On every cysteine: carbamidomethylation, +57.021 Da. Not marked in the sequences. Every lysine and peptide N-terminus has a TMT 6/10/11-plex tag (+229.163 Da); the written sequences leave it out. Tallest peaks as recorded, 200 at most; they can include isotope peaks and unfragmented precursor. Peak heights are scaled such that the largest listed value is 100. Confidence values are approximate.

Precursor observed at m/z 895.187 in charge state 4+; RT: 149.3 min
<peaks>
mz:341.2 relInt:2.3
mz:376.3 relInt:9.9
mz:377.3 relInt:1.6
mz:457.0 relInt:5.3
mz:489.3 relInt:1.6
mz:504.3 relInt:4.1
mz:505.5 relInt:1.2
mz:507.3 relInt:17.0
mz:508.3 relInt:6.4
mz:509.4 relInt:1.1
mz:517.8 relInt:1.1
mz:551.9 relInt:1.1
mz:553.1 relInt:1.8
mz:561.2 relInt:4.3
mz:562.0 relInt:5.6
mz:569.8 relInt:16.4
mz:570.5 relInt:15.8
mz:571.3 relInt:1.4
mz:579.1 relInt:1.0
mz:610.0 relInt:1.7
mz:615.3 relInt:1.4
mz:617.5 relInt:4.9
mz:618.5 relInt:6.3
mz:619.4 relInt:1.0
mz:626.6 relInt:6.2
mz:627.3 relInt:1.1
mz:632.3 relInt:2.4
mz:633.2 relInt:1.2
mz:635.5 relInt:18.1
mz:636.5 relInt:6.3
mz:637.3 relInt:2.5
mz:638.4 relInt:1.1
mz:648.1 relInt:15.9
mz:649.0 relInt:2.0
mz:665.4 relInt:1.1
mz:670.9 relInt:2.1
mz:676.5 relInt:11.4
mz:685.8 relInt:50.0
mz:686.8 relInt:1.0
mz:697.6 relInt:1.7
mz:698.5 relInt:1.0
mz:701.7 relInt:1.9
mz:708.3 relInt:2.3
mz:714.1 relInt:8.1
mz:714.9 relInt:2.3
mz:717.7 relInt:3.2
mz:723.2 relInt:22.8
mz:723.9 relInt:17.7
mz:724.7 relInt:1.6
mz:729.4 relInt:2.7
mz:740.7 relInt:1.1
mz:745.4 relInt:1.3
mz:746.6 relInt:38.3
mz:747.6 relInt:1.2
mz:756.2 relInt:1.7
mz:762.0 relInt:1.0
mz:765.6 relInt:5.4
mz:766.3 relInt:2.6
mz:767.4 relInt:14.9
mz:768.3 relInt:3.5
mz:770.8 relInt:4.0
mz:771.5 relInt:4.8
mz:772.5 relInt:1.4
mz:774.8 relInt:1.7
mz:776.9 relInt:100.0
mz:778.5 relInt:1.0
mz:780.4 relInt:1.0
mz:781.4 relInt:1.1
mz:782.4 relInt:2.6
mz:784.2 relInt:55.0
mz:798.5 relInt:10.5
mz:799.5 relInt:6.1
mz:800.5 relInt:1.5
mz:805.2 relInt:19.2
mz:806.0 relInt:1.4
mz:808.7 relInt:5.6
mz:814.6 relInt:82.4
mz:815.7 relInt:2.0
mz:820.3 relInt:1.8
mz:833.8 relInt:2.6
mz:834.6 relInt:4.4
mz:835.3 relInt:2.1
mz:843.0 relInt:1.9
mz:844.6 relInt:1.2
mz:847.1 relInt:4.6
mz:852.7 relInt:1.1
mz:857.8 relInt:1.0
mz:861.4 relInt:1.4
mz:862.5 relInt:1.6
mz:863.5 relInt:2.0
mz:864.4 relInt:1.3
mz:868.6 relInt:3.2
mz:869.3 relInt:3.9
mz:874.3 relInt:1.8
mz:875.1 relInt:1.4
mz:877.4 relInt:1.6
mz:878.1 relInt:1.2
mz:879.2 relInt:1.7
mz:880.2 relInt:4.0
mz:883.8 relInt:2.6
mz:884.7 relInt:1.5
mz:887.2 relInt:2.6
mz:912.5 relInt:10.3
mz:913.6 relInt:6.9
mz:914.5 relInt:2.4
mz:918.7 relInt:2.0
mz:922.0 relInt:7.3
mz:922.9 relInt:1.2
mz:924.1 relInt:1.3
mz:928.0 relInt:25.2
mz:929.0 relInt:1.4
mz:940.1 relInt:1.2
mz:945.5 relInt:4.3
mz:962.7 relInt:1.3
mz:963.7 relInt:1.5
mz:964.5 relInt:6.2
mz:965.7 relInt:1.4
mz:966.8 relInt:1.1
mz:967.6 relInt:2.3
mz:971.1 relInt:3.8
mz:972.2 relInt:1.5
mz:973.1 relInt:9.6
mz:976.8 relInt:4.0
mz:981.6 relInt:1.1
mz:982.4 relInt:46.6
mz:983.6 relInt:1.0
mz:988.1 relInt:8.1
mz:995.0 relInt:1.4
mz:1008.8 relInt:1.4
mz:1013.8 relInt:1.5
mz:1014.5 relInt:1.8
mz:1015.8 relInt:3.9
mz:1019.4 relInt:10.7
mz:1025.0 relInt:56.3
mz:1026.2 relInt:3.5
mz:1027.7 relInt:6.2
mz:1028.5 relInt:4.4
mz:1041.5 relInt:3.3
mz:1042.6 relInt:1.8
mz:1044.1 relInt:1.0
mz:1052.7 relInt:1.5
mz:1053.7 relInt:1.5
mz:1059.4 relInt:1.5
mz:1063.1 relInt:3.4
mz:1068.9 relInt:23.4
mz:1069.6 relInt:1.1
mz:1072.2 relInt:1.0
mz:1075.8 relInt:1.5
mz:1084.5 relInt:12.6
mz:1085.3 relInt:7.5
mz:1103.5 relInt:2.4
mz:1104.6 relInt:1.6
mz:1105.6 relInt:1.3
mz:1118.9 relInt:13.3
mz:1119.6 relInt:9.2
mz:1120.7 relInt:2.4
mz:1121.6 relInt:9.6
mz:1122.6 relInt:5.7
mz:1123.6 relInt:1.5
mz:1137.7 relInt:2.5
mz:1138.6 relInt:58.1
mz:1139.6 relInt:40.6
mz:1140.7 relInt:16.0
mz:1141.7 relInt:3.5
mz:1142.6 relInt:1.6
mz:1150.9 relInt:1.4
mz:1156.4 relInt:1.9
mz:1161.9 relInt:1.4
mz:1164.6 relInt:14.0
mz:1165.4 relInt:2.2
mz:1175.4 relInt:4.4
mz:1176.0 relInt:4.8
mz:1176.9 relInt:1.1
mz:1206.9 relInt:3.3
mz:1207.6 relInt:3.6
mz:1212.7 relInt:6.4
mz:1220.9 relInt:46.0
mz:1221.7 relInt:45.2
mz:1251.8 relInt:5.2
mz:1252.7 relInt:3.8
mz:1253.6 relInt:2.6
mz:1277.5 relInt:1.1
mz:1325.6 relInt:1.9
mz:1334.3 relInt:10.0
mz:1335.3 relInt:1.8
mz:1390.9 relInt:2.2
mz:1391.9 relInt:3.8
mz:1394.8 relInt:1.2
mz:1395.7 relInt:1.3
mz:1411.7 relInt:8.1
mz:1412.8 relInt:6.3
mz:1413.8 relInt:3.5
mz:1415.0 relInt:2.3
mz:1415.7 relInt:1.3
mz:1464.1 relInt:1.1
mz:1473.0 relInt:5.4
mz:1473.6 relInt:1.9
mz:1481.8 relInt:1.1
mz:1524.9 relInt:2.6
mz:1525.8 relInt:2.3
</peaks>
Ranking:
* NARPEDLMNMQHCNLLCLPENYQMK (prob. 98%)
Formula: C145[13C]8H247N41[15N]2O45S5
Calculated mass: 3576.7174 Da
Source protein: N-alpha-acetyltransferase 10 (NAA10, P41227)
Residues: 5-29
Organism: Homo sapiens
Observed mass: 3576.719 Da
Assigned peaks: 376.3: y(1) | 377.3: y(1) M+1 | 507.3: y(2) | 508.3: y(2) M+1 | 569.8: y(7)^2 or b(8)-H2O^2 | 635.5: y(3) | 636.5: y(3) M+1 | 648.1: b(14)^3 | 685.8: b(15)^3 | 723.2: b(16)^3 | 798.5: y(4) | 799.5: y(4) M+1 | 912.5: y(5) or b(6) | 1025.0: y(14)^2 | 1041.5: y(6) | 1042.6: y(6) M+1 | 1084.5: b(16)^2 | 1121.6: y(7)-NH3 | 1122.6: y(7)-NH3 M+1 | 1138.6: y(7) | 1139.6: y(7) M+1 | 1220.9: b(18)^2 | 1251.8: y(8) | 1411.7: y(9) | 1412.8: y(9) M+1 | 1524.9: y(10) | 1525.8: y(10) M+1

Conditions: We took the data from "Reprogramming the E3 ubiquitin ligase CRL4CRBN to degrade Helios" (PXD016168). The sample comes from Homo sapiens. The sample: run type: fraction series; strain: Jurkat; material: cells; health: T-cell acute lymphoblastic leukemia cell line; time: 4 hours; tmt channels: vehicle (DMSO) x3, ALV1 1 µM, ALV2 1 µM; fraction: 23. enzyme=trypsin. Fragment spectra were generated by CID and measured on Orbitrap Fusion Lumos. Fragment masses are of low resolution, good to about 0.5 m/z.